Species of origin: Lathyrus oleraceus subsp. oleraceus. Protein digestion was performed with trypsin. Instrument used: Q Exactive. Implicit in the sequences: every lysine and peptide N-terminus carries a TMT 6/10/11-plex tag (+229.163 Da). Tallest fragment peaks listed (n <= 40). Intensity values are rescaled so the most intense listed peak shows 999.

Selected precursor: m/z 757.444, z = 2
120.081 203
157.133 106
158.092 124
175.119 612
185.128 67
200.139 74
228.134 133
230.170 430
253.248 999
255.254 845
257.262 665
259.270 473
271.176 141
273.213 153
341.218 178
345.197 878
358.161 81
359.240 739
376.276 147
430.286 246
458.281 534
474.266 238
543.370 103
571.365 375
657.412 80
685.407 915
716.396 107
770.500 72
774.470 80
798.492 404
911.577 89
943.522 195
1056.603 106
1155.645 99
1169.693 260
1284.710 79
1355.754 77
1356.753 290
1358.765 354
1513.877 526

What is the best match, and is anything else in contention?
{"DLINILEDAIR": 0.99}

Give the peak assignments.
[(685.41, "b4"), (345.20, "b1"), (359.24, "y3"), (175.12, "y1"), (458.28, "b2"), (1513.88, "p"), (230.17, "cleaved tag"), (798.49, "b5"), (571.37, "b3"), (1169.69, "y10"), (430.29, "a2"), (474.27, "y4"), (943.52, "y8"), (341.22, "internal-LIN"), (271.18, "y2-NH3"), (228.13, "internal-IN"), (158.09, "y1-NH3"), (716.40, "y6"), (1056.60, "y9"), (157.13, "internal-AI-CO"), (543.37, "a3"), (1155.65, "b8"), (911.58, "b6"), (358.16, "internal-LED"), (657.41, "a4"), (200.14, "internal-IN-CO"), (770.50, "a5"), (185.13, "internal-AI")]

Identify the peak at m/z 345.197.
You are looking at b1 at m/z 345.197, which corresponds to the first residue (D), charge 1+.

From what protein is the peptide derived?
RuBisCO large subunit-binding protein subunit beta, chloroplastic (P08927, Pisum sativum), residues 280 to 290 (shared; other genes: 2).

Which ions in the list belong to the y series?
y1, y3, y4, y6, y8, y9 and y10.